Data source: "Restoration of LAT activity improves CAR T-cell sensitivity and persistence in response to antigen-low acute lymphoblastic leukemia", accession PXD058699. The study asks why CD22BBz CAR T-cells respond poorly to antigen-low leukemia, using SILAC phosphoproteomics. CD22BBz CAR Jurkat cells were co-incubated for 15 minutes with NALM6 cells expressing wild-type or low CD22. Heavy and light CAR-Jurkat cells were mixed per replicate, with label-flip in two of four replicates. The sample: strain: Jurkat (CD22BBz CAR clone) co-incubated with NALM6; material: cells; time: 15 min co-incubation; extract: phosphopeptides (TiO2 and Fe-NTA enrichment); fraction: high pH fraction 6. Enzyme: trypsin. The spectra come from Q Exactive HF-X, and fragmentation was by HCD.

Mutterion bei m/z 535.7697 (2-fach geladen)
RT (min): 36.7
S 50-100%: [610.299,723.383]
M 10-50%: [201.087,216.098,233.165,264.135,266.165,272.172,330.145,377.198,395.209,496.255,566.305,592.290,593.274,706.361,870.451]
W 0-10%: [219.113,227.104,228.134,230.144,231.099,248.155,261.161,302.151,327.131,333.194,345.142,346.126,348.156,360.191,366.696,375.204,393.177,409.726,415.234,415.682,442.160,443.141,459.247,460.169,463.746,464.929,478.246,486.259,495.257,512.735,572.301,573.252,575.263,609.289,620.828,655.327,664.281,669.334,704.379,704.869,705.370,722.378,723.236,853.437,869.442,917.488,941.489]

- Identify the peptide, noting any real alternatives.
  EAFLNTEDK(+4.03), firm

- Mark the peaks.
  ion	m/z
b(2)	201.09
NT internal	216.10
AF internal	219.11
LN internal	228.13
TE internal	231.10
FL-28 internal	233.17
y(2)-18	248.16
FL internal	261.16
y(2)	266.17
NTE-18 internal	327.13
b(3)-18	330.15
NTE internal	345.14
TED internal	346.13
b(3)	348.16
FLN internal	375.20
y(3)-18	377.20
y(3)	395.21
NTED internal	460.17
y(4)-18	478.25
y(4)	496.26
y(5)-18	592.29
y(5)-17	593.27
y(5)	610.30
y(6)-18	705.37
y(6)-17	706.36
y(6)	723.38
y(7)	870.45
y(8)	941.49

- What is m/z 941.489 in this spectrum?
  The peak at m/z 941.489 is assigned to y(8), which represents the last 8 residues (AFLNTEDK), charge 1+.

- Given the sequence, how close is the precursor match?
  We calculate m/z 535.7688, so the error is +1.8 ppm.

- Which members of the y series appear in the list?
  y2, y3, y4, y5, y6, y7 and y8.